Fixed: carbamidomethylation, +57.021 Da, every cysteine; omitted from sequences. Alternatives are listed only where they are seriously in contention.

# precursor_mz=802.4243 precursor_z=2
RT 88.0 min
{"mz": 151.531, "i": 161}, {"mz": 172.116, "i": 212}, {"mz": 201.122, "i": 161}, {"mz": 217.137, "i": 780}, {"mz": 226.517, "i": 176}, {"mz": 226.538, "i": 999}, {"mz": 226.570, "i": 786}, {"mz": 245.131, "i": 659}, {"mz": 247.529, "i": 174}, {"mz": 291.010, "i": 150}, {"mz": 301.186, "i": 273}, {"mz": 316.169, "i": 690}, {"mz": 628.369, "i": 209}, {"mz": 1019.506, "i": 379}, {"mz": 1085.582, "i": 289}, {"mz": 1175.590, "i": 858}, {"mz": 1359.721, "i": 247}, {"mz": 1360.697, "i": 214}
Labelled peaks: y3 (301.186), y6 (628.369), y9 (1019.506), y11 (1175.590), y13 (1359.721), b2 (245.131), b3 (316.169), b13 (1360.697), a2 (217.137)
Call: MIALGVN[Deamidated]EFVEVGPK (very likely)
Chemical formula: C73H118N16O22S; Precursor mass error: +0.8 ppm; Bonds covered: 7 of 14; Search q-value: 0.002; Neutral mass: 1602.834 Da; Residues the ladder does not order: M1-I2, G5-V6, N7-F9, V10-V12, P14-K15

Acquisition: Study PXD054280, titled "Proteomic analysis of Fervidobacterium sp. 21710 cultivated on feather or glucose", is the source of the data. Recorded for this sample: organism: Fervidobacterium sp; strain: DSM 21710; genome: CP126500. Digestion of the proteins employed trypsin. The peptides were measured on Orbitrap Exploris 480.